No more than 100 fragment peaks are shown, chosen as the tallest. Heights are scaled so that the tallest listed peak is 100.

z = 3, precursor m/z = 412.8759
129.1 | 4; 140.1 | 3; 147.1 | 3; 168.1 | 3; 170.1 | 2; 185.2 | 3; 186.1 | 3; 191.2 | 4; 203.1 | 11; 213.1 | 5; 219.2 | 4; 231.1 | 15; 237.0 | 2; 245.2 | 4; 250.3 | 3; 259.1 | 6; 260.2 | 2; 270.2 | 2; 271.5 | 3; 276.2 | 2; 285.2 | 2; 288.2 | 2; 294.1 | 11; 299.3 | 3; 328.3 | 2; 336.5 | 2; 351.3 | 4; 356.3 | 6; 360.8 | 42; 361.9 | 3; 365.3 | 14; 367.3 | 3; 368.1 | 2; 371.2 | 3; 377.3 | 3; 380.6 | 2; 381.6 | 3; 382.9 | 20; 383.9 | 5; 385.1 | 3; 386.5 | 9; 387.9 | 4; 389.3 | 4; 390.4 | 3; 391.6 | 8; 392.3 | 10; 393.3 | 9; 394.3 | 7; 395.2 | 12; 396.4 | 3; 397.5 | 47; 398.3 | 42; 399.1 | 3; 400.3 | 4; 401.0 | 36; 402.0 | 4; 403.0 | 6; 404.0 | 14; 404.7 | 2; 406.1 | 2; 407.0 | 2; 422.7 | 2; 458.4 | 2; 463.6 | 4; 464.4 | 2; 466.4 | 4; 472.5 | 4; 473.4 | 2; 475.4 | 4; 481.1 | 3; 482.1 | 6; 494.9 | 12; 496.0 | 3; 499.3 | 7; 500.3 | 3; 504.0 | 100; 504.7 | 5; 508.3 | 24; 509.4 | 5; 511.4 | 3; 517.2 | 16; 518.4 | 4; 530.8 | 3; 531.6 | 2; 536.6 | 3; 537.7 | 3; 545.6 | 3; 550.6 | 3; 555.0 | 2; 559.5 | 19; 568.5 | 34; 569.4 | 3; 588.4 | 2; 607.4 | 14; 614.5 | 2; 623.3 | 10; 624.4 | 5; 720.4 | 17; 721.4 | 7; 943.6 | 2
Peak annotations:
- y1, 147.1
- a2, 203.1
- b2-H2O, 213.1
- b2, 231.1
- y2, 294.1
- y6++, 360.8
- b6++, 365.3
- y3, 393.3
- y8-H2O++, 494.9
- b4-H2O, 499.3
- y8++, 504.0
- y4, 508.3
- y4 13C, 509.4
- b4, 517.2
- b4 13C, 518.4
- y9-H2O++, 559.5
- y9++, 568.5
- y5, 623.3
- y5 13C, 624.4
- y6, 720.4
- y6 13C, 721.4
- b8, 943.6
Proposed sequence: TEK[Carbamidomethyl]TPDDVFK 0.60 / [Carbamidomethyl]-TEKTPDDVFK 0.10
Neutral mass: 1235.606 Da

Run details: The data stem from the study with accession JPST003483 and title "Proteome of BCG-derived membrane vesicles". Organism of origin: Mycobacterium tuberculosis variant bovis BCG. The proteomes of membrane vesicles (extracellular vesicles) from Mycobacterium bovis BCG were compared between two culture conditions: static culture in Sauton's medium, used for vaccine production, and planktonic culture in Mueller-Hinton II broth. Two samples came from each condition. Experimental condition: strain: BCG; material: membrane vesicles; extract: SDS-PAGE in-gel tryptic digest. Cleavage enzyme: trypsin. The mass spectrometer used for acquisition was LTQ Orbitrap Velos Pro. Fragment m/z values are accurate only to about 0.5.